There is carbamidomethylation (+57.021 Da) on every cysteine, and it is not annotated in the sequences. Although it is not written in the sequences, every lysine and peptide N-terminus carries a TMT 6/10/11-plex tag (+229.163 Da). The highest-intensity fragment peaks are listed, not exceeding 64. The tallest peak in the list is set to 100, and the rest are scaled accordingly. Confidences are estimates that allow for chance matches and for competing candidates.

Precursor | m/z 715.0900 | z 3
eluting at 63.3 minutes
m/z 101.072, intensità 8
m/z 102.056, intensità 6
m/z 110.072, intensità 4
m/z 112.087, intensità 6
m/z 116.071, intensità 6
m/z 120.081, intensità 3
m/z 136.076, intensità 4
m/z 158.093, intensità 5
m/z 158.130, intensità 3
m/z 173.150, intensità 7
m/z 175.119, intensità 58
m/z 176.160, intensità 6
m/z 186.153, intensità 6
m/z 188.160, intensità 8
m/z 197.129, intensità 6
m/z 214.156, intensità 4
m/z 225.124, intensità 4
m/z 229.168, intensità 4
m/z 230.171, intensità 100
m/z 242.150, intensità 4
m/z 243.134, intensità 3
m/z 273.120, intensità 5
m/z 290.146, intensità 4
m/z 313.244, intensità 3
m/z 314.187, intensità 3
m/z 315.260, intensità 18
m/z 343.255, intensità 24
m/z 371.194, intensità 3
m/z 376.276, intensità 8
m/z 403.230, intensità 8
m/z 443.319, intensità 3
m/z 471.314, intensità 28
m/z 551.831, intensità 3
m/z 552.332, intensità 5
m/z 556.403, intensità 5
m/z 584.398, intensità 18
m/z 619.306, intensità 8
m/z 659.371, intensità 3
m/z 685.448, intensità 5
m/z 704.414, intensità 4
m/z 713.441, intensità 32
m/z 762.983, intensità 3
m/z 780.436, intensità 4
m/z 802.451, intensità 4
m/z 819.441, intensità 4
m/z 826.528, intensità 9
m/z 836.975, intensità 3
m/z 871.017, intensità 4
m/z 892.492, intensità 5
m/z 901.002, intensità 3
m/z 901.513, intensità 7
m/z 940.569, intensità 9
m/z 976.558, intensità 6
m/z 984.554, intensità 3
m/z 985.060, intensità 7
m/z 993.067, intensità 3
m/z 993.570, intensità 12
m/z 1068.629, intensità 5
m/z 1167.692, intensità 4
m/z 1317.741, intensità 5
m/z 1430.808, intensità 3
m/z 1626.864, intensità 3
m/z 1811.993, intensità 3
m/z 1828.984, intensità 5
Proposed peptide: IQLELNQVKSEIDR - near certain, 99%
Matched intensity: 76% | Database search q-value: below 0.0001
Explained peaks: 230.171: cleaved tag, 175.119: y1, 713.441: b4, 471.314: b2, 343.255: b1, 315.260: a1, 584.398: b3, 826.528: b5, 940.569: b6, 101.072: imm Q, 619.306: y5, 403.230: y3, 102.056: imm E, 112.087: imm R-NH3, 976.558: y6, 1317.741: y9, 158.093: y1-NH3, 273.120: y2-NH3, 1068.629: b7, 892.492: y13-NH3(2+), 685.448: a4, 556.403: a3, 780.436: y11(2+), 242.150: internal-QL, 871.017: b11(2+), 225.124: internal-LE-H2O, 290.146: y2, 214.156: internal-QL-CO, 1167.692: b8, 443.319: a2, 243.134: internal-LE, 836.975: y12(2+), 901.002: y13(2+), 1430.808: y10, 371.194: internal-QLE, 659.371: y9(2+), 762.983: b9(2+)

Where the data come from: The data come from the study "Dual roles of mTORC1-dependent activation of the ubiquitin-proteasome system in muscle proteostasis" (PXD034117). Biological source: Mus musculus. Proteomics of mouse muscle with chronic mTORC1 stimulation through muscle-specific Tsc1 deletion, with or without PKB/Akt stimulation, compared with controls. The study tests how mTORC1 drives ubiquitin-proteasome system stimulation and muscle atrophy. Conditions of this sample: material: skeletal muscle. Proteolysis was carried out with trypsin. MS instrument: Q Exactive HF.